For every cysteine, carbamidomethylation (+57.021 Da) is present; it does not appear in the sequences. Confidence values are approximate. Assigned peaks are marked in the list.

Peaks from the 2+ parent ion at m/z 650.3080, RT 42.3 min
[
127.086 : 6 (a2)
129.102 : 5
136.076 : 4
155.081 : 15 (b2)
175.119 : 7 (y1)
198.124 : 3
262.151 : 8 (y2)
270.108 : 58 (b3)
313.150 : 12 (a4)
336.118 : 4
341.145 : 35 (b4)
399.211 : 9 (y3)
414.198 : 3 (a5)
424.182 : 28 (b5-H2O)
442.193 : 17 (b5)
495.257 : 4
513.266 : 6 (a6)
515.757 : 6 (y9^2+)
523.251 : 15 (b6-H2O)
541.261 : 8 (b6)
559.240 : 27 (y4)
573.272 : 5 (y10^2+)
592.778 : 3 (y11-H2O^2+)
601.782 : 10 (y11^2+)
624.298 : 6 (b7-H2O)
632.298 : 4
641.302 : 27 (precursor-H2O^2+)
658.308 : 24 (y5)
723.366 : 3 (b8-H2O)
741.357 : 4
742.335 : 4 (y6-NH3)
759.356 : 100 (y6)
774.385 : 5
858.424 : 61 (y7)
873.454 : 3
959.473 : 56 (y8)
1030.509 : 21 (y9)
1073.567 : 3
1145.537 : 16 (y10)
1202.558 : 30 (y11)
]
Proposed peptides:
1. PGDATVTVCHSR, probability 99%
Mods: only the fixed ones
Chemical formula: C52H86N18O19S
Bond coverage: 11 of 11
Neutral mass: 1298.601 Da
Termini: one end was not made by the enzyme

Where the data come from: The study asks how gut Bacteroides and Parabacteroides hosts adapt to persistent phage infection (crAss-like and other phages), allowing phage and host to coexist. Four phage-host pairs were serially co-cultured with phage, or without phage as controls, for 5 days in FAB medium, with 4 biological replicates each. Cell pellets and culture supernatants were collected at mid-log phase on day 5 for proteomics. The digesting enzyme was trypsin. The peptide ions were fragmented by HCD; the mass spectrometer was Orbitrap Exploris 480.